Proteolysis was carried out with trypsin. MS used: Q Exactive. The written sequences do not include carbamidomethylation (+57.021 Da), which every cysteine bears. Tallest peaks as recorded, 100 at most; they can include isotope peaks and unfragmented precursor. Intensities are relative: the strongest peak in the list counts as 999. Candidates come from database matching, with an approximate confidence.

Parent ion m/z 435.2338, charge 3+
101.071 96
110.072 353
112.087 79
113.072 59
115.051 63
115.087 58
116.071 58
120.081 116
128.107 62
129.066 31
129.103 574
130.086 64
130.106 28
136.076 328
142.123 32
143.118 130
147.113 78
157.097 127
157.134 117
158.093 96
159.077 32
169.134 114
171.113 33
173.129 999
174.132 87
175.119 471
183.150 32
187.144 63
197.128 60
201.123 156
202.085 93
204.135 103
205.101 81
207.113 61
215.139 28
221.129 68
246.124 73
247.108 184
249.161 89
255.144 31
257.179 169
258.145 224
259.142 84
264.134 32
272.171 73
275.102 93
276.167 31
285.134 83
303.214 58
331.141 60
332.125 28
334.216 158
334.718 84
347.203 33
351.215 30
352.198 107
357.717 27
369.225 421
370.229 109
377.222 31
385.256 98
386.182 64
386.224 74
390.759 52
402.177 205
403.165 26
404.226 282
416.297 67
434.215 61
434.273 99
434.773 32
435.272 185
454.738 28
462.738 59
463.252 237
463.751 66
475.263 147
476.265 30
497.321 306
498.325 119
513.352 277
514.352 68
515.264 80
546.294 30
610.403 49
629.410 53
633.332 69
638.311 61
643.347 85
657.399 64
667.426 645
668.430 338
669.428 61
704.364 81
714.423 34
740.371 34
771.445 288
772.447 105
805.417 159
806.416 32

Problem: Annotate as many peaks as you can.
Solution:
m/z 175.119: y1 +R
m/z 276.167: y2 +T
m/z 347.203: y3 +A
m/z 404.226: y4 +G
m/z 475.263: y5 +A
m/z 546.294: y6 +A
m/z 633.332: y7 +S
m/z 704.364: y8 +A
m/z 805.417: y9 +T
m/z 215.139: b2 +IT
m/z 158.093: y1-NH3
m/z 259.142: y2-NH3
m/z 462.738: y10-H2O(2+)
m/z 197.128: b2-H2O
m/z 740.371: b7-H2O
m/z 187.144: a2
m/z 334.216: a3
m/z 386.182: TFH internal
m/z 110.072: immonium H
m/z 112.087: immonium R-NH3
m/z 120.081: immonium F
m/z 476.265: y5+i
m/z 806.416: y9+i

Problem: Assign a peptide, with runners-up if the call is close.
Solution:
* ITFHTASAAGATR, strong, 90%

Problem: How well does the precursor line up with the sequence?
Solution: Against the calculated m/z of 435.2300, the error is +8.8 ppm.

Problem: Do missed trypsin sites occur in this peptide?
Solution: Zero missed sites.

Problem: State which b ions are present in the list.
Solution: b2.